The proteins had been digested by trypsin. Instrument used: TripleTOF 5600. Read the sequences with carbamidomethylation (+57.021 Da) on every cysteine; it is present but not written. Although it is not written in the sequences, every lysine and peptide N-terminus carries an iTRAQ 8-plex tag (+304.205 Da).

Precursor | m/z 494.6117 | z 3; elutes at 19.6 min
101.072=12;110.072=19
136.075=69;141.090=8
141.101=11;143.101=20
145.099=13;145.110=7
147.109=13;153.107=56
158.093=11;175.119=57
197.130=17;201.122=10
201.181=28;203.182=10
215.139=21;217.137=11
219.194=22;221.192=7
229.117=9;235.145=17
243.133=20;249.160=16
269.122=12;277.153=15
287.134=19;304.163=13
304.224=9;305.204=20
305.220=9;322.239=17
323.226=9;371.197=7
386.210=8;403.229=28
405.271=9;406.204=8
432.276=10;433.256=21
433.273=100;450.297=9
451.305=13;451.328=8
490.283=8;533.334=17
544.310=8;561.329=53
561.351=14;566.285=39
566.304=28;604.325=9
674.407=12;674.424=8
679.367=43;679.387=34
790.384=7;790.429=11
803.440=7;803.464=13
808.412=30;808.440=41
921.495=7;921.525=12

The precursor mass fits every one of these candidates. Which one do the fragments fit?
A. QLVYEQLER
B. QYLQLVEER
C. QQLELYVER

Result: C, QQLELYVER.

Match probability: 99%
Peak labels:
m/z 101.072: immonium Q
m/z 136.075: immonium Y
m/z 158.093: y1-NH3
m/z 175.119: y1
m/z 201.122: int VE-CO
m/z 215.139: int LE-CO
m/z 229.117: int VE
m/z 243.133: int LE
m/z 249.160: int LY-CO
m/z 277.153: int LY
m/z 287.134: y2-NH3
m/z 304.163: y2
m/z 386.210: y3-NH3
m/z 403.229: y3
m/z 405.271: a1
m/z 433.273: b1
m/z 533.334: a2
m/z 544.310: b2-NH3
m/z 561.329: b2
m/z 566.285: y4
m/z 674.407: b3
m/z 679.387: y5
m/z 803.464: b4
m/z 808.412: y6
m/z 921.495: y7